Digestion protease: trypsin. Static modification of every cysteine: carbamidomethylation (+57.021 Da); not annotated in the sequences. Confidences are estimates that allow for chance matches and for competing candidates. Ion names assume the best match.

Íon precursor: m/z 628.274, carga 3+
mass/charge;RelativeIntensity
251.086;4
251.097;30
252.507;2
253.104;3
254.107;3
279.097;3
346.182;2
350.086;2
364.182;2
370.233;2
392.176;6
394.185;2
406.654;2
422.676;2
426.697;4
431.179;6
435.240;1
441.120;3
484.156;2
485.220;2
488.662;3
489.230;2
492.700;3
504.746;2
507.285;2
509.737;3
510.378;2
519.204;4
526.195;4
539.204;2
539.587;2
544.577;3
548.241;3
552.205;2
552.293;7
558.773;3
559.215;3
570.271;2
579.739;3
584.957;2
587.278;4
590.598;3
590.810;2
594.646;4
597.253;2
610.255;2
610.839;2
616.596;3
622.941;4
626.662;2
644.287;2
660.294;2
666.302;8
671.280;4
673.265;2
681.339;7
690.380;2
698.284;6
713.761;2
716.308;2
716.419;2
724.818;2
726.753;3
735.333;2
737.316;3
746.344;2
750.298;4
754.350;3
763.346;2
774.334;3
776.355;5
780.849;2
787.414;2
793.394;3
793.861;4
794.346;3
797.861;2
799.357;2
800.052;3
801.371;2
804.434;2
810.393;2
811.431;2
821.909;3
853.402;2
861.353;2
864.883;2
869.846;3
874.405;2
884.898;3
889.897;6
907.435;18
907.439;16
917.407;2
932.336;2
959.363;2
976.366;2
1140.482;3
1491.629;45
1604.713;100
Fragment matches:
552.293 → y4
681.339 → y5 +E
810.393 → y6 +E
907.439 → y7 +P
504.746 → y8++ +T
666.302 → y11++ +DHA
1491.629 → y12 +C
1604.713 → y13 +L
279.097 → b2 +DY
392.176 → b3 +L
552.205 → b4 +C
976.366 → b8
737.316 → y12-H2O++
793.861 → y13-H2O++
794.346 → y13-NH3++
251.097 → a2
364.182 → a3
484.156 → internal CDHA
Putative peptide: DYLCDHATPEEELYK
Match probability: 0.99
Mods: only the fixed ones
Elemental formula: C82H119N19O30S
Share of listed intensity explained: 51%
Bonds covered: 8 of 14
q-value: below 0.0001
Order not fixed by the main ion series: D1-Y2, D5-A7, E12-K15